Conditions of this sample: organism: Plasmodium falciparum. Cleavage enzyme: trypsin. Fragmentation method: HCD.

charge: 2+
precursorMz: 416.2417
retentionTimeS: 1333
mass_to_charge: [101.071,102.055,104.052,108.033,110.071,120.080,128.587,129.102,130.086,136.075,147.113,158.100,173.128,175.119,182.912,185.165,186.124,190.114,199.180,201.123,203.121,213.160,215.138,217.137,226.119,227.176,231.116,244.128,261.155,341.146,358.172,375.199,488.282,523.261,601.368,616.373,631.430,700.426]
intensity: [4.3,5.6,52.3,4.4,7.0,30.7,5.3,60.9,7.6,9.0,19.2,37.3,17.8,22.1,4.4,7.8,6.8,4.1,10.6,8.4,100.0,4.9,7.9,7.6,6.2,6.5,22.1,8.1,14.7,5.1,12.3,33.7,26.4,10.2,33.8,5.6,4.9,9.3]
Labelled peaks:
- a2, 203.12
- y1-H2O, 129.10
- immonium M, 104.05
- y5, 601.37
- y3, 375.20
- y4, 488.28
- b2, 231.12
- y1, 147.11
- y2, 261.16
- y3-NH3, 358.17
- internal II-CO, 199.18
- y2-NH3, 244.13
- internal VI-CO, 185.17
- y1-NH3, 130.09
- internal II, 227.18
- internal VI, 213.16
Top hit: MVIINNK
Chance of being right: 99%
Calculated mass: 830.4684 Da; Share of listed intensity explained: 65%; Backbone bonds with an ion: 5 of 6; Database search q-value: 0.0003; Order taken from the database: M1-V2